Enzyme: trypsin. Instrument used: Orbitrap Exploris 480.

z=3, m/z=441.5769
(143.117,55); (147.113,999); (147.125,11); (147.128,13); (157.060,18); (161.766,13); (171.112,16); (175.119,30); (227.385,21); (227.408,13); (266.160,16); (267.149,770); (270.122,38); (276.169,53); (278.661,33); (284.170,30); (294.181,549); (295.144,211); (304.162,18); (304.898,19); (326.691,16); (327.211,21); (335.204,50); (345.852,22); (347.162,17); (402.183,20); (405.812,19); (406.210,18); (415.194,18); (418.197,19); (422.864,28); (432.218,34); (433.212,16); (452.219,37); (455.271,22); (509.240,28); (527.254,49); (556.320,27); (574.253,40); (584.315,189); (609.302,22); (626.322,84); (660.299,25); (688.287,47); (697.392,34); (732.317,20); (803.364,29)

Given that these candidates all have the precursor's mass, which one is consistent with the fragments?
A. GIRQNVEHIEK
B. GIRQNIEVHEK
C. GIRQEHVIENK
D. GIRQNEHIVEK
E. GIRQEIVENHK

E fits best. For the b and y ions, the match counts are 4 for A, 4 for B, 5 for C, 4 for D and 9 for E.

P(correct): 0.99
Identified fragments: 143.117 a2; 147.113 y1; 171.112 b2; 266.160 y2-H2O; 284.170 y2; 327.211 b3; 455.271 b4; 509.240 y4-H2O; 527.254 y4; 556.320 a5; 584.315 b5; 609.302 y5-NH3; 626.322 y5; 697.392 b6